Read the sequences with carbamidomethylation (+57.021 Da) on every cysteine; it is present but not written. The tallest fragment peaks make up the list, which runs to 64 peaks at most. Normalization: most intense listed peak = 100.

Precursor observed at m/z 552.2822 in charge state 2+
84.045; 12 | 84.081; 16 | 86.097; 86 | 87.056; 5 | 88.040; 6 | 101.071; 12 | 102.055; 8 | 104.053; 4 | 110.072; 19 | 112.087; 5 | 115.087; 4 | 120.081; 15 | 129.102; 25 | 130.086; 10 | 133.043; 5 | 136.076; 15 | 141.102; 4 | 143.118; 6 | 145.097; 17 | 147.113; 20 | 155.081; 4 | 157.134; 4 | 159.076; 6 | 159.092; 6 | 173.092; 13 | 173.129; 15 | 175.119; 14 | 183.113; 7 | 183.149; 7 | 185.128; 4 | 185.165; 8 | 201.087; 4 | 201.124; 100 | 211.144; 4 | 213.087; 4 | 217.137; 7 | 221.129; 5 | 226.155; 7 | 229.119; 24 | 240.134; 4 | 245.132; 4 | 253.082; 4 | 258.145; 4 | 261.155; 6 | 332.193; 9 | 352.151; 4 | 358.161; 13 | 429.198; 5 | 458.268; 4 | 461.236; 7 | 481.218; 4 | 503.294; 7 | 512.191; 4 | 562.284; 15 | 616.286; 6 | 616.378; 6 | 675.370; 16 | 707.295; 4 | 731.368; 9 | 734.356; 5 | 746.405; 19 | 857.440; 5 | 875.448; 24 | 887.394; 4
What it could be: {"DIEALTEANK": "99%"}
Elemental formula: C46H78N12O19; Mass error: -0.7 ppm; Share of listed intensity explained: 62%; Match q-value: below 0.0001; From protein: Phasin family protein (H16_B1934, Q0JZV8); Protein's organism: Cupriavidus necator; Observed mass: 1102.550 Da; Order not fixed by the main ion series: D1-I2
Identified fragments: y1 (147.113) | y2 (261.155) | y3 (332.193) | y4 (461.236) | y5 (562.284) | y6 (675.370) | y7 (746.405) | y8 (875.448) | b2 (229.119) | b3 (358.161) | b4 (429.198) | y1-H2O (129.102) | y1-NH3 (130.086) | y8-H2O (857.440) | a1 (88.040) | a2 (201.124) | int(AL-CO) (157.134) | int(EA-CO) (173.092) | int(AL) (185.128) | int(EA) (201.087) | immonium E-H2O (84.045) | immonium K-NH3 (84.081) | immonium L/I (86.097) | immonium N (87.056) | immonium E (102.055)

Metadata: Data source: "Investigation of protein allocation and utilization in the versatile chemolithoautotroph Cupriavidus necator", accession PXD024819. The material is from Cupriavidus necator H16. Conditions of this sample: strain: H16 (DSM 428); genome: GCA_000009285.2; material: whole cells; setting: chemostat steady state; medium: minimal medium, ammonium limitation (fructose carbon source); dilution rate: 0.20 per hour. The proteins had been digested by trypsin. Note that the data were acquired on Q Exactive HF with HCD fragmentation.